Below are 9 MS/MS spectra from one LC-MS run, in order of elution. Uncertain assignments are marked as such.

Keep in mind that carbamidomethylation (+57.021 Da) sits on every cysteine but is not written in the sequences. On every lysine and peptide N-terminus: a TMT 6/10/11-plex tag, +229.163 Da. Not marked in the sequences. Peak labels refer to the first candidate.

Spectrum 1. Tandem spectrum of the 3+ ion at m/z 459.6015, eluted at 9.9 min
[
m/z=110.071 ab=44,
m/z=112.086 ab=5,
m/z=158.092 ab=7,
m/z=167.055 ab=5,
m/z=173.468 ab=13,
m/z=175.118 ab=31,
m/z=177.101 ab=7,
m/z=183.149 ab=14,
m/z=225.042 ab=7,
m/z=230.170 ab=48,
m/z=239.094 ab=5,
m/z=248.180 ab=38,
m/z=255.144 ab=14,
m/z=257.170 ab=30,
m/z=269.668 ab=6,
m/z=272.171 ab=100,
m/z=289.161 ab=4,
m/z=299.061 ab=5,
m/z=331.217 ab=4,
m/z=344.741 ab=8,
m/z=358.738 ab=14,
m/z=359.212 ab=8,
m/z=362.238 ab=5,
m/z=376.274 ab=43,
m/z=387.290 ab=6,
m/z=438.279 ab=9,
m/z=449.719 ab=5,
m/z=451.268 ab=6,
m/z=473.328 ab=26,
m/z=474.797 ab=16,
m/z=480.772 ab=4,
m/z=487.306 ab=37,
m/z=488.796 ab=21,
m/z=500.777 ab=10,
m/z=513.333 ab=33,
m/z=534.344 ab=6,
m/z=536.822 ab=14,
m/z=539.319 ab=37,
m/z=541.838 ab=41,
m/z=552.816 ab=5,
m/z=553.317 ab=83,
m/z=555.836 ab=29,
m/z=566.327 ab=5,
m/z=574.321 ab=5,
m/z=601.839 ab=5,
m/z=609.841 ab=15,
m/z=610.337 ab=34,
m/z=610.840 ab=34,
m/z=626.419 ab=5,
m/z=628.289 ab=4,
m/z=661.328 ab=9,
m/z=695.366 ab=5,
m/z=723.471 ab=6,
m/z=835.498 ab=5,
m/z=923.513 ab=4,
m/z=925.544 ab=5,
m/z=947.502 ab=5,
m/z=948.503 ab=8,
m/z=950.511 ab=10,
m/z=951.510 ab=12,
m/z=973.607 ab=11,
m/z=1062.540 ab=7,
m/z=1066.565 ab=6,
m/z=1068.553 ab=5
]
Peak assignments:
175.118 → y1
272.171 → y2
661.328 → y5
359.212 → b1
358.738 → b2^2
488.796 → b4^2
553.317 → b5^2
601.839 → b6^2
158.092 → y1-NH3
255.144 → y2-NH3
331.217 → a1
112.086 → immonium R-NH3
230.170 → intact tag
Best hit: EKPYEPR
Match confidence: 70%
Alternatives: none

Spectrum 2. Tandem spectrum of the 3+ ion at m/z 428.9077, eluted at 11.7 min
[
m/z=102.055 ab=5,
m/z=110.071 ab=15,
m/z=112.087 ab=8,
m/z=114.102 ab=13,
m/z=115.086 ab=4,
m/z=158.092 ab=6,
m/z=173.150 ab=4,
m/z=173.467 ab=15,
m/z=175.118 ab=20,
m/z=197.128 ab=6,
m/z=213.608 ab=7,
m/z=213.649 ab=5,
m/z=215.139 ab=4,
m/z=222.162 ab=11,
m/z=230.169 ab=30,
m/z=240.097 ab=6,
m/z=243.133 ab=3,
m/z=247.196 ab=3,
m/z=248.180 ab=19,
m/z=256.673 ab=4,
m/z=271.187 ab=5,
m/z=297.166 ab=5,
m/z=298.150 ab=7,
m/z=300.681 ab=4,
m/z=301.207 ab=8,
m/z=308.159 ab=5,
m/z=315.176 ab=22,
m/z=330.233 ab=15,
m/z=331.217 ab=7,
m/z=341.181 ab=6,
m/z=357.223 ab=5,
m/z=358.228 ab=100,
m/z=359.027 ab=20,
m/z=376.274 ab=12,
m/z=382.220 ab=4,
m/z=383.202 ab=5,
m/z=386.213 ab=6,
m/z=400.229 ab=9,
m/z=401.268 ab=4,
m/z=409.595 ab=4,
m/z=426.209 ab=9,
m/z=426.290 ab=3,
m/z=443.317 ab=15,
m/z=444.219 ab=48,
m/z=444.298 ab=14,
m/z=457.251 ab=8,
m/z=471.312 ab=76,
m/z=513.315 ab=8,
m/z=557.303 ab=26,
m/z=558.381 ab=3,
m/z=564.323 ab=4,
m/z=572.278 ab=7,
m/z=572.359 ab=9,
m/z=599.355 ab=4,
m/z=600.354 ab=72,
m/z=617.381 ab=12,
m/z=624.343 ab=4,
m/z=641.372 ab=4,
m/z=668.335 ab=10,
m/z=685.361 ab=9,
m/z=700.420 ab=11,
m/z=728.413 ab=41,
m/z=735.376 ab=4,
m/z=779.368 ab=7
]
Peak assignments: nothing assigned
Best hit: unknown

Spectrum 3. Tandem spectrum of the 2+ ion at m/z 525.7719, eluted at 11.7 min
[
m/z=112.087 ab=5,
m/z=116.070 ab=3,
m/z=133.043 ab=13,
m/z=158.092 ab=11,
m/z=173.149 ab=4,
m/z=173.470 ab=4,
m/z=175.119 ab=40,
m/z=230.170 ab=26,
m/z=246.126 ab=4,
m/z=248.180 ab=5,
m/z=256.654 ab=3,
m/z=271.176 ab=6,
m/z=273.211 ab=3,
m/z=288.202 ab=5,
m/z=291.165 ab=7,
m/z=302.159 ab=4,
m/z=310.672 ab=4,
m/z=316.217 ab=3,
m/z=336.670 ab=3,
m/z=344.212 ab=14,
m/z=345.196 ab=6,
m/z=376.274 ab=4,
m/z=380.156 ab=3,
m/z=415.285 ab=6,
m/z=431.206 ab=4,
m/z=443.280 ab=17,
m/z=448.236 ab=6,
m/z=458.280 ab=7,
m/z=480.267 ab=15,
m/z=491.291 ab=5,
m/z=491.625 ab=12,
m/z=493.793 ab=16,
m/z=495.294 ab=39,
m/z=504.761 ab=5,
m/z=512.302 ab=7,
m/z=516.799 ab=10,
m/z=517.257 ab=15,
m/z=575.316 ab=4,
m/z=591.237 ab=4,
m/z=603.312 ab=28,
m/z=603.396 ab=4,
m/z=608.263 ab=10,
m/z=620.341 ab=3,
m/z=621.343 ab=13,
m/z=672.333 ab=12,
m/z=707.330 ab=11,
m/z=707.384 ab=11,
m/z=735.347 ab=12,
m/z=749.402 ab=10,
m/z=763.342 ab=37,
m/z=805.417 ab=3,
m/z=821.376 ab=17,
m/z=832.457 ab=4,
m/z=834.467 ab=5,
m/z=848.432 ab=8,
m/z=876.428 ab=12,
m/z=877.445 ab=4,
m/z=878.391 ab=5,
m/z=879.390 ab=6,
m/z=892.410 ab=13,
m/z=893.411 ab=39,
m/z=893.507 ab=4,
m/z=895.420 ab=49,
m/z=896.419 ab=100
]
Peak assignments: nothing assigned
Best hit: unassigned

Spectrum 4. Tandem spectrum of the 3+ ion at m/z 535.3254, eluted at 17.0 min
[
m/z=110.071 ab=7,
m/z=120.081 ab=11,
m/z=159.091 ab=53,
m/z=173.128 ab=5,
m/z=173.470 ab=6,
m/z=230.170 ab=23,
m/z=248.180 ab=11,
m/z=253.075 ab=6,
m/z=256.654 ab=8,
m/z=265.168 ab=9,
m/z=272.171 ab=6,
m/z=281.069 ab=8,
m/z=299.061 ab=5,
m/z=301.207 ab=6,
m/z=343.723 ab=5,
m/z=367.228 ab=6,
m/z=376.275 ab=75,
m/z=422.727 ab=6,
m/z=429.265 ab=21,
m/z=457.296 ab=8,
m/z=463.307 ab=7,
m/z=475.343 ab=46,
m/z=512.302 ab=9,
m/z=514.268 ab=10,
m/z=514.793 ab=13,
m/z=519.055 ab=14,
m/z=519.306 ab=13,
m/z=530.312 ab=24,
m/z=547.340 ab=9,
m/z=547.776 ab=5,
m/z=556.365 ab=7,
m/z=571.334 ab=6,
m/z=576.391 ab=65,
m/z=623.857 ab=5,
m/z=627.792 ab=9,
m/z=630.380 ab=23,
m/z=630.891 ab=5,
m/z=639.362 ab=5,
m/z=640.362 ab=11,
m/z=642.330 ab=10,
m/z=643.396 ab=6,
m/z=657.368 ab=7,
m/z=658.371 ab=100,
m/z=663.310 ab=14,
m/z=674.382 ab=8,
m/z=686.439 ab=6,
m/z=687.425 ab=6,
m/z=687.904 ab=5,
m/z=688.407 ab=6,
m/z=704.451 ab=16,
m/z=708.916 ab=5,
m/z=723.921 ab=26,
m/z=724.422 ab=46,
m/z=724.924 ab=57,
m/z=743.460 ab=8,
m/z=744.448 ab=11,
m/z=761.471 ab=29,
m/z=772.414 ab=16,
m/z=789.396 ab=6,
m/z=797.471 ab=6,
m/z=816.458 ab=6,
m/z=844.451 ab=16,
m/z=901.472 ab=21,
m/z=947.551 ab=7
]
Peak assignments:
376.275 → y1
463.307 → y2
576.391 → y3
514.793 → b4^2
571.334 → b5^2
230.170 → intact tag
Best hit: DKYYLSK
Match confidence: 55%
Alternatives: none
Another precursor seems to contribute: AQTQWGQTVK (3+, m/z 535.64): b2 429.265, y2 475.343, b3 530.312, b4 658.371, y4 704.451, y5 761.471, b5 844.451, b6 901.472, y6 947.551

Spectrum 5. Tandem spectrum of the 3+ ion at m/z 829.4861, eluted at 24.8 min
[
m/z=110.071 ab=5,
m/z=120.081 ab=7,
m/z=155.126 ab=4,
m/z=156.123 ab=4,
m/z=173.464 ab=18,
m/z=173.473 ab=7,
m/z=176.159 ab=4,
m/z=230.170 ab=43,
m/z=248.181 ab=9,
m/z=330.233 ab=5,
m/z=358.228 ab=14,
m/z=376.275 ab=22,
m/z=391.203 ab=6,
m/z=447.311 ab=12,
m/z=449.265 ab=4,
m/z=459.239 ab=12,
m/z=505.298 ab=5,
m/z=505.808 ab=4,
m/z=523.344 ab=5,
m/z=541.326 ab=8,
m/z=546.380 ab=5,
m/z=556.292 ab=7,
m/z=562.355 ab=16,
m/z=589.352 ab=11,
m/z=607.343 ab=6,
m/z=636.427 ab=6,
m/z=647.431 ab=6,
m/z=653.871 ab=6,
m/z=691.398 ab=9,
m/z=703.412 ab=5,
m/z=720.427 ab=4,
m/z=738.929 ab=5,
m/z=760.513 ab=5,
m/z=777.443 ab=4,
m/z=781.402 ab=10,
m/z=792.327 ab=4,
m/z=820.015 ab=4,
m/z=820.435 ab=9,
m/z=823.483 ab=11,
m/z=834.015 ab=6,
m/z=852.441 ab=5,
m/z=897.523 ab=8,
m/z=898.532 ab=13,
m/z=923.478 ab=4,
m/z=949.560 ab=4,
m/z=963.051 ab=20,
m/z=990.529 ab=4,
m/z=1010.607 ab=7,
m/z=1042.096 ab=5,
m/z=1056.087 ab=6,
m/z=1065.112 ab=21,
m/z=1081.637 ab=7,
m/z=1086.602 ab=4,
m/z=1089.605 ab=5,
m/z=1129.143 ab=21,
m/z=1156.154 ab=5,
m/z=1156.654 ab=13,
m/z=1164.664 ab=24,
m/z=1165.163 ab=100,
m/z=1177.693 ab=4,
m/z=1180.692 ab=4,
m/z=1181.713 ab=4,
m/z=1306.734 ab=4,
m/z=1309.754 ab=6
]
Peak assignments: nothing assigned
Best hit: unassigned

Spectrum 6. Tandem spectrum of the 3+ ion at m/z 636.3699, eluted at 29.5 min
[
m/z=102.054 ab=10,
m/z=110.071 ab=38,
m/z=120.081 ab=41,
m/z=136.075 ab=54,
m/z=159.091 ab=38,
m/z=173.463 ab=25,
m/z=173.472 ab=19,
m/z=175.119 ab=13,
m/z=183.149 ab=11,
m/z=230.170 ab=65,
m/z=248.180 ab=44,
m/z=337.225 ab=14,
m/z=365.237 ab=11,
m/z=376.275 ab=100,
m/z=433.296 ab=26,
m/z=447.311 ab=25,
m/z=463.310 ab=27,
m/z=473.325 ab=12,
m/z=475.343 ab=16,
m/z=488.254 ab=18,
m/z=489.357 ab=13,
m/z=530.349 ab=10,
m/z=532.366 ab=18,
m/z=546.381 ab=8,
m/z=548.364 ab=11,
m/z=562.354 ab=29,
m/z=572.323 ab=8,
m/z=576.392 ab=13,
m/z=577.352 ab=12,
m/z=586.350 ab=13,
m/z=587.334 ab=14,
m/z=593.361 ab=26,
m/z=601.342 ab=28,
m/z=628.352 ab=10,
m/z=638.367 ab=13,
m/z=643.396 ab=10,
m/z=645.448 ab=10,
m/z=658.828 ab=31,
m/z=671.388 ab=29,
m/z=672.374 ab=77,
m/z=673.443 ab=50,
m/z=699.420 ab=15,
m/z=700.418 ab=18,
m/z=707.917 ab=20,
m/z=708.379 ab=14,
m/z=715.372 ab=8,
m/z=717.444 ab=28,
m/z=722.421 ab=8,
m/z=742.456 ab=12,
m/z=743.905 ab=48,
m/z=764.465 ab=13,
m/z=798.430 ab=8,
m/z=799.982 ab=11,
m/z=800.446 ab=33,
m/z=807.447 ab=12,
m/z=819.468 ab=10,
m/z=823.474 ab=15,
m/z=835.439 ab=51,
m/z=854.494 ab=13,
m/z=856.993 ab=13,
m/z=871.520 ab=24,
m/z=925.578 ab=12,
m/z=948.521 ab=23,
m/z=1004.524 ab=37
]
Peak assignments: nothing assigned
Best hit: unidentified

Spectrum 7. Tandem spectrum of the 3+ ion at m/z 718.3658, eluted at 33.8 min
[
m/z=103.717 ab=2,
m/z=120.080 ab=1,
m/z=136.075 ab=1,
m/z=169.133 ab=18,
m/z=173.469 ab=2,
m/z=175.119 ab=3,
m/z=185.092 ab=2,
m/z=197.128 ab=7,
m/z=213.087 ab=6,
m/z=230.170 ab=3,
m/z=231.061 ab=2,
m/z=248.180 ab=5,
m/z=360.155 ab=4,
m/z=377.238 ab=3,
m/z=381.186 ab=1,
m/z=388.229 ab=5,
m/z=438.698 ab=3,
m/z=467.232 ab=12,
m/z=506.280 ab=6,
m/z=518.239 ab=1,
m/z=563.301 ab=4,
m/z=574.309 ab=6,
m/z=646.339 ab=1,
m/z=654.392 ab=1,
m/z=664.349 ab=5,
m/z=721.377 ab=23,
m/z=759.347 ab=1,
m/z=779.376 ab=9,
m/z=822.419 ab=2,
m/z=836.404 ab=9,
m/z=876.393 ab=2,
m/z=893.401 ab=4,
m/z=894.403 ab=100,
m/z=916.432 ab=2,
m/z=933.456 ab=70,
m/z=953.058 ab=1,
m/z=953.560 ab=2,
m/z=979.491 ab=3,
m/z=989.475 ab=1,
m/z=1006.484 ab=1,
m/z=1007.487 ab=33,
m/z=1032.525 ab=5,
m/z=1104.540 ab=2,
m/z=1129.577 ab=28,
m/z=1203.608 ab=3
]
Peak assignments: nothing assigned
Best hit: unassigned

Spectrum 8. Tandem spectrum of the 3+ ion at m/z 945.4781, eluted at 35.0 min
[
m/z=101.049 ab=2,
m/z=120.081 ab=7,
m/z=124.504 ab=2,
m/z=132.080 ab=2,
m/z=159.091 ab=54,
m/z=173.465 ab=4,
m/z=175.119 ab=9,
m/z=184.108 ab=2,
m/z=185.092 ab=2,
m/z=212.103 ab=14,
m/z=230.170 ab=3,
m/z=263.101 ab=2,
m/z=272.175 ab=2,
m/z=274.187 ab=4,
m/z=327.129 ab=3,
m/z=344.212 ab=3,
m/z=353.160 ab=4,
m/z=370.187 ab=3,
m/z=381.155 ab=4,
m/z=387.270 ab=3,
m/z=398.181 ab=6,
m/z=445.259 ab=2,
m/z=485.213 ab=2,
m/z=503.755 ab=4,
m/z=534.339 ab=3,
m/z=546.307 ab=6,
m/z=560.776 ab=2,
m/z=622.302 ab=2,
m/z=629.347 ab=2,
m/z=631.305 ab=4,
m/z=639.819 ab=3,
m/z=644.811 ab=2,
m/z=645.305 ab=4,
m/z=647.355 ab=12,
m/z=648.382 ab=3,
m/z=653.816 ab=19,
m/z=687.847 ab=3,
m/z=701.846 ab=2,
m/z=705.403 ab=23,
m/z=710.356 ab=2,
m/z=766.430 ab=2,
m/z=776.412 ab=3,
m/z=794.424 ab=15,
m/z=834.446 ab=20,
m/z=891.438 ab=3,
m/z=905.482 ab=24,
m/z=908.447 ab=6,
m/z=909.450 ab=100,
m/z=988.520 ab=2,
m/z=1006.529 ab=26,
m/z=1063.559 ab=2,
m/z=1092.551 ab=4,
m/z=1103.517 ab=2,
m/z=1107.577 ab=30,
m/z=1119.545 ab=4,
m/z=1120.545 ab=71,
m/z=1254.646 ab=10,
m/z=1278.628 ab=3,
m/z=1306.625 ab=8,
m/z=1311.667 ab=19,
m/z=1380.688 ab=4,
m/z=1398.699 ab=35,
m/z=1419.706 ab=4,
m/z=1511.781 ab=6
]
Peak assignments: nothing assigned
Best hit: no reliable match

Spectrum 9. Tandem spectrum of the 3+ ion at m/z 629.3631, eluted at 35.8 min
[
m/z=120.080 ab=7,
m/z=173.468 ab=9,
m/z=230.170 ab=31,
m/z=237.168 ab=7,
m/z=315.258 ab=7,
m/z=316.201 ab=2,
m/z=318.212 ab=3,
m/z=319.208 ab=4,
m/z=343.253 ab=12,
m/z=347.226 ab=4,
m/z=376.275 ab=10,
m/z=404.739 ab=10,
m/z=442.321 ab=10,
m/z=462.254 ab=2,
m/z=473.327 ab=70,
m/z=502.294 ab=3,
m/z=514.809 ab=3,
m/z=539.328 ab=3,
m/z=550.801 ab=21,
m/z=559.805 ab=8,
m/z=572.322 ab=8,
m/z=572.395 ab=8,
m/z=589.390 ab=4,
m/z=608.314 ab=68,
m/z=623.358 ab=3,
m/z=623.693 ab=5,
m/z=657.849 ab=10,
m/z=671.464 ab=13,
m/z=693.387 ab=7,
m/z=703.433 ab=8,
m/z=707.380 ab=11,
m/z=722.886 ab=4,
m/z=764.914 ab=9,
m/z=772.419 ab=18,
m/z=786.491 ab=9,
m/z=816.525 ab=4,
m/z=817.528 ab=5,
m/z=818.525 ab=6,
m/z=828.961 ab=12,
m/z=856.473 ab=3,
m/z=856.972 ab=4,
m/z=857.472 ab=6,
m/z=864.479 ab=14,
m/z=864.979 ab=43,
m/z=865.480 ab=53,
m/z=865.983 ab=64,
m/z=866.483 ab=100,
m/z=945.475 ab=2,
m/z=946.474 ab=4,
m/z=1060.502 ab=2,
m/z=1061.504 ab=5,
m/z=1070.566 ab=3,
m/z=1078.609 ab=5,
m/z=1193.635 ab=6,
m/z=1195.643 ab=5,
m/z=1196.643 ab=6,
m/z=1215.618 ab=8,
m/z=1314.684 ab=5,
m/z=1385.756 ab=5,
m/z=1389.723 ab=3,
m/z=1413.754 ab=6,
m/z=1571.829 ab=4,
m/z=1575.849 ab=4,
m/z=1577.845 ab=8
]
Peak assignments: nothing assigned
Best hit: no confident match

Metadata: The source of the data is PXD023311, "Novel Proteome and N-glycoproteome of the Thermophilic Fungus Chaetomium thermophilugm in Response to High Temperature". The sample under study is from Thermochaetoides thermophila. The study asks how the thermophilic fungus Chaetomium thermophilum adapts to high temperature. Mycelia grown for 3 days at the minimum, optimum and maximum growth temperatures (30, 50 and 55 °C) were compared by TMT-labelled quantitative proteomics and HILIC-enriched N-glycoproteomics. The sample: strain: CGMCC 3.17990; material: mycelium; medium: CCM medium; time: 3 days growth; temperature: 30, 50 and 55 °C mixed in one TMT set; fraction: 16. Protease used: trypsin. Recorded with HCD fragmentation (instrument: Q Exactive Plus).